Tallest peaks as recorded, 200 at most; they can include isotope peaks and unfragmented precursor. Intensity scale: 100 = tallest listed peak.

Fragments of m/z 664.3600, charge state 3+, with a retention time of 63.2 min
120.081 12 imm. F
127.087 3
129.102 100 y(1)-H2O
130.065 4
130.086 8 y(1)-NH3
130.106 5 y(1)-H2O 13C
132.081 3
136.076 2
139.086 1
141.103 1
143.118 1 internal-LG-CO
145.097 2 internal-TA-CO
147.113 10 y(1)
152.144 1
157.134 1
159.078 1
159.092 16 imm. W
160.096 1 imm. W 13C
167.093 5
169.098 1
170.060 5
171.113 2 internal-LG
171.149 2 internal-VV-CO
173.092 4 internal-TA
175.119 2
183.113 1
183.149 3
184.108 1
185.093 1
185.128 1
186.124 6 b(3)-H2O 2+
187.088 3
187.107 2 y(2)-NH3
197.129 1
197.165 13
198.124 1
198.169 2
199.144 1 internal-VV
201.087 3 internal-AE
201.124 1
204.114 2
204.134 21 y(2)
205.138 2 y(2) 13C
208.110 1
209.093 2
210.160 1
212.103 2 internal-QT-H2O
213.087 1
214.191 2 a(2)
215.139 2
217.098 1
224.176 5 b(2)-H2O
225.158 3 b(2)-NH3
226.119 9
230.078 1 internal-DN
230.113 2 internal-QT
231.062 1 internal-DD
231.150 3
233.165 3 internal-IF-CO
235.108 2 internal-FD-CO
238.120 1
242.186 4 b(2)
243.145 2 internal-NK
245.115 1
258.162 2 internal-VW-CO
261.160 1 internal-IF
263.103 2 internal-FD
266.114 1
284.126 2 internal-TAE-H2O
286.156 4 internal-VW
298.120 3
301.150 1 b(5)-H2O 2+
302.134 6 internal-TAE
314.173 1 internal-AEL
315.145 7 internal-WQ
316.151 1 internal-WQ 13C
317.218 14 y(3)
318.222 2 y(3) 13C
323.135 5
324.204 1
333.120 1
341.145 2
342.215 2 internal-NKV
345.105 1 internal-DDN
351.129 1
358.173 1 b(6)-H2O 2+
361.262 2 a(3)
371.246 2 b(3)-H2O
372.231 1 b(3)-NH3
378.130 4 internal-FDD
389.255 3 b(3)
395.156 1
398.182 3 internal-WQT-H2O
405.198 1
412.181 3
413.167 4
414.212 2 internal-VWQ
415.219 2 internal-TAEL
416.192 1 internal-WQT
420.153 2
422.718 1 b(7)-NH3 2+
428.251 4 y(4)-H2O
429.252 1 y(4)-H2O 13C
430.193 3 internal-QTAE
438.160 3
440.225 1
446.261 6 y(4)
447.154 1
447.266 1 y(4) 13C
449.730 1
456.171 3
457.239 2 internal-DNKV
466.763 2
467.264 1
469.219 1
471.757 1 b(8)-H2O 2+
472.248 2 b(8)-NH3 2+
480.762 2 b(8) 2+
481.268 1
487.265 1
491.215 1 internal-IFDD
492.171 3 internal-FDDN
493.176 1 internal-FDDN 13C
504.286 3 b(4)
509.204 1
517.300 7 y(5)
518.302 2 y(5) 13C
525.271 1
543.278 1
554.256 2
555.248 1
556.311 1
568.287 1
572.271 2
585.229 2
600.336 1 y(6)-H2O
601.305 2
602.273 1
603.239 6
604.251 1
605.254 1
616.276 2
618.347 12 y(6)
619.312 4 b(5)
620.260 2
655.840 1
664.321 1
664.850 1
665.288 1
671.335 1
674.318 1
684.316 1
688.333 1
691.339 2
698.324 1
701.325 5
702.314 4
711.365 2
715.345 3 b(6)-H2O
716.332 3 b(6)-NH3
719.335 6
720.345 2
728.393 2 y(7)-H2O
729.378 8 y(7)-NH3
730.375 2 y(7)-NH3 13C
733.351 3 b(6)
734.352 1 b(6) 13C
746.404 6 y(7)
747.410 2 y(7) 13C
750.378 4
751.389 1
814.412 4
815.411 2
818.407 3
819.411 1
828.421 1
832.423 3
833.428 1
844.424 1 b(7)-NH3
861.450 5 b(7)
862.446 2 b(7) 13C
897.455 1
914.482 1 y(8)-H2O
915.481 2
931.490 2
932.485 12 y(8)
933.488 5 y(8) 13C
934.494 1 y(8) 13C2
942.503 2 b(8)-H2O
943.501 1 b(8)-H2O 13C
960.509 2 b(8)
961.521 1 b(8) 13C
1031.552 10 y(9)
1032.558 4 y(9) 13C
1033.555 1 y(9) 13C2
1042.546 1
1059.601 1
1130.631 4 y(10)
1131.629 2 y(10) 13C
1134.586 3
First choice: KIFDDNKVVWQTAELGK [near certain]
Mass error: +2.9 ppm
Intensity explained: 69%
Protein match: M18 family aminopeptidase (TDE_2589, Q73K28)
Protein positions: 398-414
Measured neutral mass: 1990.058 Da
Order not shown by the fragments: K1-I2

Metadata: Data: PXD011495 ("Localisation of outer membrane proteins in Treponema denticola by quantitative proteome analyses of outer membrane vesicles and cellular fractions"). Taxon: Treponema denticola ATCC 35405. Protein digestion was performed with trypsin. Setup: Q Exactive, HCD.